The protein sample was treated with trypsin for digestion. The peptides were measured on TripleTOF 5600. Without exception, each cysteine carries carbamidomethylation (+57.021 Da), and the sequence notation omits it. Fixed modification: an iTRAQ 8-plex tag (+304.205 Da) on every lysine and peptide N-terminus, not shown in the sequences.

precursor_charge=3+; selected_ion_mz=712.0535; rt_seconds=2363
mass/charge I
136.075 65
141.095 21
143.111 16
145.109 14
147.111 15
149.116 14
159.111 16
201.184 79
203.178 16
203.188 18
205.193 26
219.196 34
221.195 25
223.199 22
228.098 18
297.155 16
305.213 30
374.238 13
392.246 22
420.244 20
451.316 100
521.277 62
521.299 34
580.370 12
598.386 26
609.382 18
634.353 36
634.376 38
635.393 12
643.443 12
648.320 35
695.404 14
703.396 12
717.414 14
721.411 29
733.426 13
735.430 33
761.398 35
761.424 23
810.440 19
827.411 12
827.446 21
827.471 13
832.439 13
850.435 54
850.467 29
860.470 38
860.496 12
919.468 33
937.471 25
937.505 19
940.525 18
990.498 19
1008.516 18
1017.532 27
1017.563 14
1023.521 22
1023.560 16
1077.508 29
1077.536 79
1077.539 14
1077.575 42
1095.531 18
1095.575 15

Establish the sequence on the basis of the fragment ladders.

A precursor at m/z 712.0535 with charge 3+ means a neutral mass of 2133.139 Da.

y ions, from the C-terminus, starting at water plus a proton (19.018):
y1 451.316: +432.298 = K(+304.21)
y2 598.386: +147.070 = F
y4 827.446: +229.060 = tentatively D + N, order unknown
y5 940.525: +113.079 = L/I
Intact peptide (MH+) less the final y ion: 1193.62 = a gap of unknown composition

b ions: N-terminus first, starting mass one proton (1.007):
b1 392.246: +391.239 = S with the terminal +304.21
b2 521.277: +129.031 = E
b3 634.376: +113.099 = L/I
b4 735.430: +101.054 = T
b6 937.471: +202.041 = tentatively D + S, order unknown
b7 1008.516: +71.045 = A
b8 1095.531: +87.015 = S

Between the cleavages of b 1095.531 and y 940.525, by the precursor mass: 99.10 = V

Sequence with mass gaps: SELT[202.041]ASVL[229.060]FK. L = Leu or Ile.

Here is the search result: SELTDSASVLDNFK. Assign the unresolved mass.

202.041: DS, 202.059 by calculation
229.060: DN, 229.070 by calculation
Its calculated mass is 2133.141 Da, and the precursor gives 2133.139.

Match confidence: 0.99
Annotation: y1 = 451.316 | b8-H2O = 1077.536 | b2 = 521.277 | b5 = 850.435 | b3 = 634.376 | y9-NH3++ = 634.353 | b6-H2O = 919.468 | b4 = 735.430 | cleaved tag = 305.213 | y2 = 598.386 | b6 = 937.471 | b1 = 392.246 | y4 = 827.446 | y4-NH3 = 810.440 | b7-H2O = 990.498 | b8 = 1095.531 | y5 = 940.525 | b7 = 1008.516 | y3-NH3 = 695.404 | b4-H2O = 717.414 | b5-H2O = 832.439 | y2-H2O = 580.370